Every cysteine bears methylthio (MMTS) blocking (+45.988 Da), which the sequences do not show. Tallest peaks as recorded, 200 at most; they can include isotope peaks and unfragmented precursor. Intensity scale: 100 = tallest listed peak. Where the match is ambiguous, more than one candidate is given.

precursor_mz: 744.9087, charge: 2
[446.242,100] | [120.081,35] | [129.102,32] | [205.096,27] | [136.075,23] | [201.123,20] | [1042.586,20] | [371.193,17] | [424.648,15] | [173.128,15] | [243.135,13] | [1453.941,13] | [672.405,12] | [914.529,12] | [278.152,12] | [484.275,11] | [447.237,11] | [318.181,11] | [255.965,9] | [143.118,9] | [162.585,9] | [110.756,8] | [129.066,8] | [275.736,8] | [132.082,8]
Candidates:
* FGLEGAEILIPAMK, probability 0.99
Calculated mass: 1487.8058 Da; Precursor mass error: -2.0 ppm; Share of listed intensity explained: 68%; Bond coverage: 7 of 13; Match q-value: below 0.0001; Source protein: 2-oxoglutarate dehydrogenase complex component E1 (LOC103513217, A0A3Q0J1F0); Stretches of unproven order: F1-G2, G5-A6, E7-I8, P11-A12, M13-K14
Fragment assignments: [(278.152, "y2"), (446.242, "y4"), (672.405, "y6"), (914.529, "y8"), (1042.586, "y10"), (205.096, "b2"), (318.181, "b3"), (129.102, "y1-H2O"), (484.275, "y9-H2O++"), (129.066, "internal GA"), (243.135, "internal LE"), (371.193, "internal LEGA"), (120.081, "immonium F")]

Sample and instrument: Taxon: Diaphorina citri. Protease used: trypsin. Acquired on Q Exactive.